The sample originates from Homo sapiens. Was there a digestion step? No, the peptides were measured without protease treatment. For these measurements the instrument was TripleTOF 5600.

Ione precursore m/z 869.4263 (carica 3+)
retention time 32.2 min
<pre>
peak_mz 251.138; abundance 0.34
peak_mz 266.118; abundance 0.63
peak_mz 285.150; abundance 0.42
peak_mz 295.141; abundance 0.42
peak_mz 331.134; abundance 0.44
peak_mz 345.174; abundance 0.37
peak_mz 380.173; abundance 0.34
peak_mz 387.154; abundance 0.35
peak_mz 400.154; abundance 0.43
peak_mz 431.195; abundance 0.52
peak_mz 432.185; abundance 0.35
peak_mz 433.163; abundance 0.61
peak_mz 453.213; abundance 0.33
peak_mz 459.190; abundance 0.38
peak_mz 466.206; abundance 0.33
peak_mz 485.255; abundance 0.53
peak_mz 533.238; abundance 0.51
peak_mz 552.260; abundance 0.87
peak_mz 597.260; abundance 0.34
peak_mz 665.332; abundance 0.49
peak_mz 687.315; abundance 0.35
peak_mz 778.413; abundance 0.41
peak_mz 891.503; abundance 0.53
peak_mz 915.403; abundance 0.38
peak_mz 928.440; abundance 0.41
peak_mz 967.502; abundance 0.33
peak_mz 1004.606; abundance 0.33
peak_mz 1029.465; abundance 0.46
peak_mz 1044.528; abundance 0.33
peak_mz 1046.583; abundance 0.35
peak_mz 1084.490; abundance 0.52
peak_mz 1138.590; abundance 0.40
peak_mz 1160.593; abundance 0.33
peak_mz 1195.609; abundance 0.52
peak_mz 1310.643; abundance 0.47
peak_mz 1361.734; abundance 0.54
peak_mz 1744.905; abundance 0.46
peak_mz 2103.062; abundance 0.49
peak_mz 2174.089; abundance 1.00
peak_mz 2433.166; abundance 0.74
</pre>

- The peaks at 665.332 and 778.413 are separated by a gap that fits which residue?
  The match is leucine or isoleucine (L/I): gap 113.081, residue mass 113.084.

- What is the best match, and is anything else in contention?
  TDNTSLDDFHVNGGELILIHQNPG
Certainty: very strong
Alternative assignments: n/a

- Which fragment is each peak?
  331.134: b3 | 380.173: internal HQN | 432.185: b4 | 552.260: y5 | 665.332: y6 | 778.413: y7 | 891.503: y8 | 1004.606: y9 | 1044.528: y19++ | 1138.590: y21++ | 1160.593: b21++ | 1195.609: y22++ | 1361.734: y13 | 1744.905: y16 | 2174.089: b20-H2O

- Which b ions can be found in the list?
  b3, b4 and b21.